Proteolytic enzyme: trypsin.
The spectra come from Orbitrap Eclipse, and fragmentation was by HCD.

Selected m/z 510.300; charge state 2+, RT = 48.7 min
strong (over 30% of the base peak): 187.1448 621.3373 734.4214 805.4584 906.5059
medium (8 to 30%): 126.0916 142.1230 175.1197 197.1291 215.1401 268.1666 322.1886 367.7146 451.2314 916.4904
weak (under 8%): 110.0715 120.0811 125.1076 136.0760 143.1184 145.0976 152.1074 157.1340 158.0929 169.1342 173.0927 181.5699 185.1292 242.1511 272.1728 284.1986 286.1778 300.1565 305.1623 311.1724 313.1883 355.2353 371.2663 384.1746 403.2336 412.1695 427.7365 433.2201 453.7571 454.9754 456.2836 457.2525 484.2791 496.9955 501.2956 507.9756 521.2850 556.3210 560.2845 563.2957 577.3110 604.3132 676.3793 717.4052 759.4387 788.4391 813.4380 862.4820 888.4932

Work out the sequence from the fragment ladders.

A neutral mass of 1018.585 Da follows from the precursor at m/z 510.300 with charge 2+.

Reading from the C-terminal end, the y series starts at water plus a proton (19.018):
y1 175.1197: +156.1019 = R
y2 322.1886: +147.0689 = F
y3 451.2314: +129.0428 = E
y? 621.3373: +170.1059 = possibly A + V, or G + L/I
y? 734.4214: +113.0841 = L/I
y? 805.4584: +71.0370 = A
y? 906.5059: +101.0475 = T
From the final y ion to the full peptide (MH+): 113.09 = L/I

For the b series, read from the N-terminus and start from a proton (1.007):
b2 215.1401: +214.1328 = possibly L/I + T
b3 286.1778: +71.0377 = A

Together the steps give LTAL[170.1059]EFR, with each open stretch written as its mass. L is written for L/I.

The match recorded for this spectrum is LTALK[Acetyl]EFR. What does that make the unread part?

170.1059 = K[Acetyl] (calculated 170.106)
Peptide mass: 1018.581 Da (calculated).

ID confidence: 0.99
Peak identities: y6 805.4584, y4 621.3373, y7 906.5059, y5 734.4214, a2 187.1448, b2-H2O 197.1291, b3-H2O 268.1666, y3 451.2314, b2 215.1401, imm K(ac)-NH3 126.0916, y2 322.1886, y5^2 367.7146, y1 175.1197, internal AL-CO 157.1340, internal TA 173.0927, y6^2 403.2336, internal TA-CO 145.0976, y7-H2O 888.4932, internal ALK[Acetyl] 355.2353, b3 286.1778, imm F 120.0811, internal AL 185.1292, internal LK[Acetyl] 284.1986, y4^2 311.1724, y6-NH3 788.4391, y7^2 453.7571, internal K[Acetyl]E 300.1565, y4-NH3 604.3132, precursor-H2O^2 501.2956, internal ALK[Acetyl]E 484.2791, y2-NH3 305.1623, imm K(ac) 143.1184, y1-NH3 158.0929, y3-H2O 433.2201, internal TALK[Acetyl] 456.2836